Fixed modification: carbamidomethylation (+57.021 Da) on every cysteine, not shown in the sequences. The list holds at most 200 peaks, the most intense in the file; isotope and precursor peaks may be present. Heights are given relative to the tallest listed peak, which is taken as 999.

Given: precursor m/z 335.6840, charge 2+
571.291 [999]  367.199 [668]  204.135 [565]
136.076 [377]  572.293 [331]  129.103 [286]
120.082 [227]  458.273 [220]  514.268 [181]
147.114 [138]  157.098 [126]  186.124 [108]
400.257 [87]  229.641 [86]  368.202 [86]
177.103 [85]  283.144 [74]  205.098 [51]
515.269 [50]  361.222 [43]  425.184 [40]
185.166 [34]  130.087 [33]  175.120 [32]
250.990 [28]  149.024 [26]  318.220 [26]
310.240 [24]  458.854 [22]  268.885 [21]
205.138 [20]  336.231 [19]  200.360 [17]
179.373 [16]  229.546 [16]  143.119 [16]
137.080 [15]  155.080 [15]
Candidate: VGFYGK (99%)
Intensity explained: 84%
Bonds covered: 5 of 5
Order taken from the database: none
Explained peaks: 147.114 y1 | 204.135 y2 | 367.199 y3 | 514.268 y4 | 571.291 y5 | 157.098 b2 | 130.087 y1-NH3 | 186.124 y2-H2O | 129.103 a2 | 177.103 internal-GF-CO | 205.098 internal-GF | 425.184 internal-GFYG | 120.082 imm(F) | 136.076 imm(Y) | 137.080 imm(Y) iso1 | 205.138 y2 iso1 | 368.202 y3 iso1 | 515.269 y4 iso1 | 572.293 y5 iso1

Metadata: Species: Homo sapiens. Proteins were digested with trypsin. MS/MS fragmentation: HCD.